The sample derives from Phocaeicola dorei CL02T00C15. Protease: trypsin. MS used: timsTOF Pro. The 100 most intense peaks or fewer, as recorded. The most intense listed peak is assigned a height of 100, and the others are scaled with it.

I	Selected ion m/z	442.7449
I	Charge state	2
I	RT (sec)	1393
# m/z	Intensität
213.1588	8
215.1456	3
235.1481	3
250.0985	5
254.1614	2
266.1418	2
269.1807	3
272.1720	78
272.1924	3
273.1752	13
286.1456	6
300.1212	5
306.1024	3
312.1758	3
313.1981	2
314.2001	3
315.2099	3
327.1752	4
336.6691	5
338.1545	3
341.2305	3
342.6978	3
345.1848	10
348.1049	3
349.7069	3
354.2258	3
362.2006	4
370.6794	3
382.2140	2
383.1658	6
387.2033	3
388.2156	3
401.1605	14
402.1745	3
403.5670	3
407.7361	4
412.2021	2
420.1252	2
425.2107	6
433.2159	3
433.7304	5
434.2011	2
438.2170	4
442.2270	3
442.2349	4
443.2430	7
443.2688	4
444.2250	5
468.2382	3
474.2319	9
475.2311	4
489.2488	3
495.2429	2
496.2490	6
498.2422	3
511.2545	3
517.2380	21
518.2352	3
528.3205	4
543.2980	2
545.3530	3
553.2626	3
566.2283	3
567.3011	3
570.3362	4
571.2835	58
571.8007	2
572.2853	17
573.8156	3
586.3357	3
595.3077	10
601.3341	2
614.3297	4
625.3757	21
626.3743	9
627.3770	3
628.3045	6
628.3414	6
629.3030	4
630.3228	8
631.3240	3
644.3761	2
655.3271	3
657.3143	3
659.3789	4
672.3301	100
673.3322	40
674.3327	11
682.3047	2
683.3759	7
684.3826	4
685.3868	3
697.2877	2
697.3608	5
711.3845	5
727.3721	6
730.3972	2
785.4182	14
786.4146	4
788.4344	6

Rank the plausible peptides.
VITPSDPR, almost certain

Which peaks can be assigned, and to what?
272.1720 -> y2, 387.2033 -> y3, 474.2319 -> y4, 571.2835 -> y5, 286.1456 -> y5 2+, 672.3301 -> y6, 336.6691 -> y6 2+, 785.4182 -> y7, 213.1588 -> b2, 254.1614 -> y2-H2O, 595.3077 -> b6-H2O, 300.1212 -> PSD internal, 273.1752 -> y2 M+1, 475.2311 -> y4 M+1, 572.2853 -> y5 M+1, 673.3322 -> y6 M+1, 674.3327 -> y6 M+2, 786.4146 -> y7 M+1

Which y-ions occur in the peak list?
y2, y3, y4, y5, y6 and y7.